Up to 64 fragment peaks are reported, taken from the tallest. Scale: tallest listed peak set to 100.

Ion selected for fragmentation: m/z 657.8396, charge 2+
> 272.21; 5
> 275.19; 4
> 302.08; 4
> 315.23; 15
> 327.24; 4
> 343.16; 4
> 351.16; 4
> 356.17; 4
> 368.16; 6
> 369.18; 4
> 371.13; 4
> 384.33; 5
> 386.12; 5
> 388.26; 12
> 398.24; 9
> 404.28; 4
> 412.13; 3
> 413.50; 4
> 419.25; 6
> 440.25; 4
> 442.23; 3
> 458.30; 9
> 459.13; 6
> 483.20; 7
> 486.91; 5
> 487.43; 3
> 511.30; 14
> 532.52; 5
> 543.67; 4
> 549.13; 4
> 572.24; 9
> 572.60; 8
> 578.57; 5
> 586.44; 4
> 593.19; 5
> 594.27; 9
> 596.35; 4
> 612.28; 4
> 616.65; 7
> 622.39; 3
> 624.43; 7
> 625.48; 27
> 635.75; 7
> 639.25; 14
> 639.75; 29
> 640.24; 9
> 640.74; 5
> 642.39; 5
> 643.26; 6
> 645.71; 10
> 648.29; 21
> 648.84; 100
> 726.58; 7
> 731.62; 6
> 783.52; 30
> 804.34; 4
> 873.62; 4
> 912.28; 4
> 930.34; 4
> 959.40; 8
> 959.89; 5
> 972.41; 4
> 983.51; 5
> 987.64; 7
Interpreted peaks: 315.23 is y3 | 625.48 is y7 | 726.58 is y8 | 783.52 is y9 | 987.64 is y11 | 511.30 is y6-NH3 | 368.16 is b4-NH3 | 572.24 is b6-NH3 | 983.51 is b11-NH3 | 648.84 is parent-H2O++
Ranking:
1) QAQGFGTPAAAPAK (0.99)
Formula: C58H91N17O18
Theoretical neutral mass: 1313.6728 Da
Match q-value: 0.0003
From protein: Prolyl 3,4-dihydroxylase TPA1/OFD1 N-terminal domain-containing protein (AB1Y20_000799, A0AB34KBG1)
Taxon: Prymnesium parvum
Precursor neutral mass: 1313.665 Da
Residues whose order the peaks leave open: Q1-Q3, G4-F5, P8-A11, P12-K14

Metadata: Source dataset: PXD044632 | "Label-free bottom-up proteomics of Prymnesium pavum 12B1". In terms of species, the sample is from Prymnesium parvum. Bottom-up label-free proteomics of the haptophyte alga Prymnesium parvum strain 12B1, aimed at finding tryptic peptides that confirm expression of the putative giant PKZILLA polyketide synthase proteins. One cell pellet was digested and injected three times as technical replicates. Recorded for this sample: strain: 12B1; material: lyophilized cell pellet; extract: tryptic peptides (urea/SDS lysate). Proteins were digested with trypsin. Precursors were fragmented using CID; instrument: Orbitrap Fusion. Expect fragment mass errors of up to 0.5 m/z.